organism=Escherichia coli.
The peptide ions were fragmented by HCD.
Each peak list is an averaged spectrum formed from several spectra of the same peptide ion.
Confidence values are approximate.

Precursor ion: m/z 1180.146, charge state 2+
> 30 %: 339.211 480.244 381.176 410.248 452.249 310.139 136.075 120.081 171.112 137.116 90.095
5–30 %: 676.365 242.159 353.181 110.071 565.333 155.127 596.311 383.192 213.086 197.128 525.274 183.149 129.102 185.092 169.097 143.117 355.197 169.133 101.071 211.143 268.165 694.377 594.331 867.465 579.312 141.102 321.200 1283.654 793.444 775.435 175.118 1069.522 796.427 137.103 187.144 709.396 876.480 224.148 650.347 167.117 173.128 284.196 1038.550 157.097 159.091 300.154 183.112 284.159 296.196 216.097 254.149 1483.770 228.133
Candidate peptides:
1. VALPPDAVLTVTLSDASLADAPSK(+8.01) | firm
Modifications: a heavy SILAC label on K24 | Molecular formula: C98[13C]6H175N23[15N]2O36 | Intensity explained: 51% | Source protein: Uncharacterized lipoprotein YbaY (ybaY, P77717) | Taxon: Escherichia coli
Peak labels: [(137.116, "y1-H2O"), (143.117, "a2"), (155.127, "y1"), (171.112, "b2"), (224.148, "y2-H2O"), (242.159, "y2"), (284.196, "b3"), (300.154, "int(LAD)"), (310.139, "int(PPD)"), (321.200, "y3-H2O"), (339.211, "y3"), (381.176, "int(PPDA)"), (383.192, "int(PDAV)"), (410.248, "y4"), (480.244, "int(PPDAV)"), (525.274, "y5"), (596.311, "y6"), (709.396, "y7"), (796.427, "y8"), (867.465, "y9"), (1038.550, "y21++"), (1069.522, "y11"), (1283.654, "y13"), (1483.770, "y15")]